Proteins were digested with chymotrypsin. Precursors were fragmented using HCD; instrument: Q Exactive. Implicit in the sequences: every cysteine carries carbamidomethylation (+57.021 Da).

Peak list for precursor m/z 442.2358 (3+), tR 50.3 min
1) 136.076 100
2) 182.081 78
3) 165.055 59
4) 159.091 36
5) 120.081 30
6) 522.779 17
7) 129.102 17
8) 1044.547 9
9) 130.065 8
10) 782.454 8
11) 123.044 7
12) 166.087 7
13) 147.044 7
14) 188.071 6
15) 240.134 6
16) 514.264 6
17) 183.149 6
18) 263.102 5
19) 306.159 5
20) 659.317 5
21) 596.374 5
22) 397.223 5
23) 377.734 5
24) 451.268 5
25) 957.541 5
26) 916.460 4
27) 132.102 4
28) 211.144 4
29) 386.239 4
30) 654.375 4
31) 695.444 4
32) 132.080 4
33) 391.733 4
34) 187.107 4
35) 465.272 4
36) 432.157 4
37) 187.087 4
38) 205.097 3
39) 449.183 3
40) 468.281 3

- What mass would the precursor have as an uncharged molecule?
  (m/z − 1.00728) × 3 = 1323.686 Da.

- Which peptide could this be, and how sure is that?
  KEKPLWFDVY
Reliability: high

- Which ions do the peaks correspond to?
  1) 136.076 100 imm(Y)
2) 182.081 78 y1
3) 165.055 59 n/a
4) 159.091 36 imm(W)
5) 120.081 30 imm(F)
6) 522.779 17 b8²⁺
7) 129.102 17 n/a
8) 1044.547 9 b8
9) 130.065 8 n/a
10) 782.454 8 b6
11) 123.044 7 n/a
12) 166.087 7 n/a
13) 147.044 7 n/a
14) 188.071 6 n/a
15) 240.134 6 b2-H2O
16) 514.264 6 b8-NH3²⁺
17) 183.149 6 PL-CO internal
18) 263.102 5 FD internal
19) 306.159 5 n/a
20) 659.317 5 PLWFD internal
21) 596.374 5 b5
22) 397.223 5 PLW internal
23) 377.734 5 n/a
24) 451.268 5 n/a
25) 957.541 5 n/a
26) 916.460 4 n/a
27) 132.102 4 n/a
28) 211.144 4 PL internal
29) 386.239 4 b3
30) 654.375 4 n/a
31) 695.444 4 n/a
32) 132.080 4 n/a
33) 391.733 4 b6²⁺
34) 187.107 4 n/a
35) 465.272 4 b7²⁺
36) 432.157 4 n/a
37) 187.087 4 n/a
38) 205.097 3 n/a
39) 449.183 3 WFD internal
40) 468.281 3 EKPL internal

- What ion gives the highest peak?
  Peak m/z 136.076 -> imm(Y): the immonium ion of tyrosine.